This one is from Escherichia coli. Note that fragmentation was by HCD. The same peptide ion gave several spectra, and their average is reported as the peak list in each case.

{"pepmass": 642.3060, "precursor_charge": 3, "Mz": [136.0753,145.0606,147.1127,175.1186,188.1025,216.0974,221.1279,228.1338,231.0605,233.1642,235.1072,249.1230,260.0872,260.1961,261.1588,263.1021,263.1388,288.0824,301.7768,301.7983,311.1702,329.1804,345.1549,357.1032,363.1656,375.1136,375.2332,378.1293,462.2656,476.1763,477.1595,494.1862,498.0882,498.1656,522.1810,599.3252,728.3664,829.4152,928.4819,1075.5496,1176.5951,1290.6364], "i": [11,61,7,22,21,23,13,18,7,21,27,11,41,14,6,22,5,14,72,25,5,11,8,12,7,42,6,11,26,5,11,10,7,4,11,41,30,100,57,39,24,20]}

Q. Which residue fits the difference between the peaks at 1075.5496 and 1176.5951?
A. A gap of 101.0455 fits threonine (T), residue mass 101.0477.

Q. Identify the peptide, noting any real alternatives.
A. SGDDFLNTFVTEHSSIR
P(correct): 0.99
Competing matches: -

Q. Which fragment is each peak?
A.
145.06	b2
175.12	y1
188.10	int. NT-28
216.10	int. NT
221.13	int. TF-28
228.13	int. LN
231.06	int. DD
233.16	int. FL-28
235.11	int. DF-28
249.12	int. TF
260.09	b3
261.16	int. FL
263.10	int. DF
288.08	int. GDD
311.17	int. LNT-18
329.18	int. LNT
345.15	int. NTF-18
357.10	b4-18
363.17	int. NTF
375.11	b4
375.23	y3
378.13	int. DDF
462.27	y4
494.19	a5
522.18	b5
599.33	y5
728.37	y6
829.42	y7
928.48	y8
1075.55	y9
1176.60	y10
1290.64	y11

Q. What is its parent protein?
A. Enterobactin synthase component E (entE, P10378), residues 134 to 150.